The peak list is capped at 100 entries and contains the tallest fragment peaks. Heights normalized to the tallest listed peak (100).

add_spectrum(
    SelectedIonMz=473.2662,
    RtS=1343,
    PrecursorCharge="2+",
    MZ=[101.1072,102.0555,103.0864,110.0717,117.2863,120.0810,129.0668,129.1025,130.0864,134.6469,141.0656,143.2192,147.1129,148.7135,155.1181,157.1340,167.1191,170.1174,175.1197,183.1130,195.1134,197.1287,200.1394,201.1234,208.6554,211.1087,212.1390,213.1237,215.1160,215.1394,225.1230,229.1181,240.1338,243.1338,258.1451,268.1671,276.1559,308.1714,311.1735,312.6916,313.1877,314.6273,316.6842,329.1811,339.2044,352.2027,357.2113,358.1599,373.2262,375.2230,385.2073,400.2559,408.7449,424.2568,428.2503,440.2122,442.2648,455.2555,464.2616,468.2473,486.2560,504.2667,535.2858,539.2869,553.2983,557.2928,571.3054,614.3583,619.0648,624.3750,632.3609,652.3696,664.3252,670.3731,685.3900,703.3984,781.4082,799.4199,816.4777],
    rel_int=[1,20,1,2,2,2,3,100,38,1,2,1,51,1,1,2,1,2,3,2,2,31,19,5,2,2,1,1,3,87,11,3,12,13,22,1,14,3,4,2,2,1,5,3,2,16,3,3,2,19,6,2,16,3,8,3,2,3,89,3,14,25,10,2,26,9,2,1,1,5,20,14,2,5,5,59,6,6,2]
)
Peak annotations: K immonium = 101.1072, a1 = 102.0555, y1-H2O = 129.1025, y1-NH3 = 130.0864, y1 = 147.1129, int. AK = 200.1394, int. EV-CO = 201.1234, int. EV-H2O = 211.1087, b4-NH3^2 = 213.1237, a2 = 215.1394, b2-H2O = 225.1230, int. EV = 229.1181, b2 = 243.1338, y2-H2O = 258.1451, y2 = 276.1559, y5-NH3^2 = 308.1714, int. AKE-H2O = 311.1735, y5^2 = 316.6842, int. AKE = 329.1811, y6^2 = 352.2027, y3-H2O = 357.2113, int. EVE = 358.1599, y3 = 375.2230, y7^2 = 408.7449, b4-H2O = 424.2568, int. AKEV = 428.2503, b4 = 442.2648, precursor-H2O^2 = 464.2616, y4-H2O = 486.2560, y4 = 504.2667, b5-H2O = 553.2983, b5 = 571.3054, y5 = 632.3609, b6-H2O = 652.3696, b6 = 670.3731, y6-H2O = 685.3900, y6 = 703.3984, b7-H2O = 781.4082, b7 = 799.4199, y7 = 816.4777
Potential peptides:
* ELAKEVEK (very strong)
PTMs: none
Chemical formula: C41H72N10O15
Precursor mass error: -0.0 ppm
Bond coverage: 7 of 7
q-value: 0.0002
Protein: 3-hydroxyisobutyrate dehydrogenase, mitochondrial (HIBADH, P31937)
Residues: 142-149
Species: Homo sapiens
Observed mass: 944.518 Da
Stretches of unproven order: none

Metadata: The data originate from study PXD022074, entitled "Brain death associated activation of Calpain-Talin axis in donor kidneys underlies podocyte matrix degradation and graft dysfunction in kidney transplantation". Source species: Homo sapiens. Proteolysis was carried out with trypsin. Mass spectrometer: Q Exactive HF.